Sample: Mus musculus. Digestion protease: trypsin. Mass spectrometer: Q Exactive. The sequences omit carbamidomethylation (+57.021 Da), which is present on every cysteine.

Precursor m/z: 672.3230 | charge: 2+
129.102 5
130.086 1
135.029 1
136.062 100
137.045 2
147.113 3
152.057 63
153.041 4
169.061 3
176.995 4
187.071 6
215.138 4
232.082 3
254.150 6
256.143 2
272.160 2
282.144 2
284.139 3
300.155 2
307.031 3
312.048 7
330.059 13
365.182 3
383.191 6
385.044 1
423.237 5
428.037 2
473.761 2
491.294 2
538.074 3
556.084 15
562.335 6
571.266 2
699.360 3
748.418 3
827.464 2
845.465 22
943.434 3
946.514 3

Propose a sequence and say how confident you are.
EGITPWAS[Phospho]FKK
Confidence: 0.99

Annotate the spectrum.
129.102 y1-H2O | 130.086 y1-NH3 | 147.113 y1 | 169.061 b2-H2O | 187.071 b2 | 272.160 a3 | 282.144 b3-H2O | 300.155 b3 | 383.191 b4-H2O | 423.237 y7-H3PO4++ | 473.761 y8-H3PO4++ | 491.294 y4-H3PO4 | 562.335 y5-H3PO4 | 571.266 y4-H2O | 748.418 y6-H3PO4 | 845.465 y7-H3PO4 | 943.434 y7 | 946.514 y8-H3PO4